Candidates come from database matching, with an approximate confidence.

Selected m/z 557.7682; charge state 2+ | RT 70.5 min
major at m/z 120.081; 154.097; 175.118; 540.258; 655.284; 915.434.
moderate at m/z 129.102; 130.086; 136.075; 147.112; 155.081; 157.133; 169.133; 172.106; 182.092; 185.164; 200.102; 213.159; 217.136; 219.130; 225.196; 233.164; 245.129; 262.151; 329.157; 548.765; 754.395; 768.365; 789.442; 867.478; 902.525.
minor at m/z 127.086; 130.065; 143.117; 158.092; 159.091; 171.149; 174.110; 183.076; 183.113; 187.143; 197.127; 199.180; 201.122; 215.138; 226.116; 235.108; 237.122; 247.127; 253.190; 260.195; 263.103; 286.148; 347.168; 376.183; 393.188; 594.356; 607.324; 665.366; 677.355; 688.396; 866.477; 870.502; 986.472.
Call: QAFIDFMSR
Estimated confidence: confident, 99%
Alternative assignments: none close
PTMs: none; Chemical formula: C50H75N13O14S; Calculated mass: 1113.5277 Da; Share of listed intensity explained: 51%; Backbone bonds with an ion: 8 of 8; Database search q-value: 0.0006; Neutral mass: 1113.522 Da
Annotation:
120.08,Imm-F
158.09,y(1)-17
172.11,a(2)
175.12,y(1)
182.09,b(2)-18
183.08,b(2)-17
200.10,b(2)
235.11,DF-28 internal
262.15,y(2)
263.10,DF internal
329.16,b(3)-18
347.17,b(3)
376.18,FID internal
393.19,y(3)
540.26,y(4)
548.77,p-18^2+
655.28,y(5)
768.37,y(6)
915.43,y(7)
986.47,y(8)

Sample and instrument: Sample species: Mus musculus. The enzyme used for digestion was trypsin. Which instrument and fragmentation? Q Exactive HF and HCD.